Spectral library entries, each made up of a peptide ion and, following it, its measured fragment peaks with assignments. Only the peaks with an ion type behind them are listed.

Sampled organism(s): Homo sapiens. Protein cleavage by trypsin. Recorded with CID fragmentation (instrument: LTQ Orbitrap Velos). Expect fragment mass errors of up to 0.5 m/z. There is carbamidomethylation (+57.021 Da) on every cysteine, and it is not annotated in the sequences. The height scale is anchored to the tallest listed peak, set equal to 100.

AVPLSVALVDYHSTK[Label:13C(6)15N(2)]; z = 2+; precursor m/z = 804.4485
468.27 7 b5
480.29 4 y4
614.26 9 y11²⁺
638.41 5 b7
643.33 19 y5
710.63 23 y13-H2O²⁺
718.49 37 b14-H2O²⁺
719.56 100 y13²⁺
758.35 26 y6
759.37 8 y6 13C
839.49 5 y7-H2O
857.37 31 y7
858.34 11 y7 13C
970.45 28 y8
971.44 11 y8 13C
1041.48 34 y9
1042.40 12 y9 13C
1140.57 11 y10
1141.56 5 y10 13C
1227.65 15 y11
1228.58 9 y11 13C
1437.78 4 y13
Chance of being right: 99%